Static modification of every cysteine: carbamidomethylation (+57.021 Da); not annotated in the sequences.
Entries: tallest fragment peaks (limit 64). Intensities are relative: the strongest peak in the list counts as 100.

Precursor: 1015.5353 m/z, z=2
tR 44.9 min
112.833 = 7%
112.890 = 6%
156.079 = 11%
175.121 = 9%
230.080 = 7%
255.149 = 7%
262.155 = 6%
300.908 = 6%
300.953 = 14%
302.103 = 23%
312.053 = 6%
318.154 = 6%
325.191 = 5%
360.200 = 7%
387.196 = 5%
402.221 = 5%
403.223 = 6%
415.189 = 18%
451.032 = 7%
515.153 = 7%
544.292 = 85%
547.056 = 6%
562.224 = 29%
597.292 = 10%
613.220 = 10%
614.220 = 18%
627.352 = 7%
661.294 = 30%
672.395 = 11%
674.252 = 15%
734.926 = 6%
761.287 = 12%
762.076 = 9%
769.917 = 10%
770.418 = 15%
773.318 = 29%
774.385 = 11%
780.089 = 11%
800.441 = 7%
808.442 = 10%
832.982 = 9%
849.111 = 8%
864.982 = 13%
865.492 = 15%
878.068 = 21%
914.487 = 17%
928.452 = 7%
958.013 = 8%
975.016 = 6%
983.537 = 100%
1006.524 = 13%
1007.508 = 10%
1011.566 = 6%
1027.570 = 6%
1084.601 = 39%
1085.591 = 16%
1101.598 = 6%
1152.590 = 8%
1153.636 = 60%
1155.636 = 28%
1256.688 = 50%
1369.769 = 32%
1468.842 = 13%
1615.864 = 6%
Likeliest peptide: DADIM[Oxidation]VITAGINQKPGQSR
Est. probability: 99%
Modified residues: oxidation on M5
Elemental formula: C84H144N26O30S
Theoretical neutral mass: 2029.0262 Da
Matched intensity: 60%
Cleavages seen: 15 of 18
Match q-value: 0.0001
Protein match: L-lactate dehydrogenase (lctE, A0A1D2KFU4)
Location: 73-91
Species: Brochothrix thermosphacta
Precursor neutral mass: 2029.056 Da
Stretches of unproven order: A2-D3, P15-Q17
Annotated peaks:
175.121: y1
262.155: y2
544.292: y5
672.395: y6
800.441: y7
914.487: y8
1027.570: y9
1084.601: y10
1155.636: y11
1256.688: y12
1369.769: y13
1468.842: y14
734.926: y14^2+
1615.864: y15
808.442: y15^2+
864.982: y16^2+
958.013: y18^2+
302.103: b3
415.189: b4
562.224: b5
661.294: b6
774.385: b7
832.982: y16-CH4SO^2+
597.292: b6-CH4SO
928.452: b9-H2O
983.537: prec-CH4SO^2+
1006.524: prec-H2O^2+
360.200: IM[Oxidation]V internal

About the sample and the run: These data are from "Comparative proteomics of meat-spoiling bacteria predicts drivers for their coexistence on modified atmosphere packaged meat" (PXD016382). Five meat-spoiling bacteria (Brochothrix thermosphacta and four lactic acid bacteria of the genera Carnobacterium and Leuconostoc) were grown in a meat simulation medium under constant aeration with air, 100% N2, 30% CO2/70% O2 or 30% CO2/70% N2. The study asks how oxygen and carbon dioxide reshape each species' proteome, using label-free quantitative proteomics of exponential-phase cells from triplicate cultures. The sample: material: bacterial cells; medium: meat simulation medium; time: exponential growth phase. Enzyme used for proteolysis: trypsin. Instrument and fragmentation method: Q Exactive HF-X, HCD.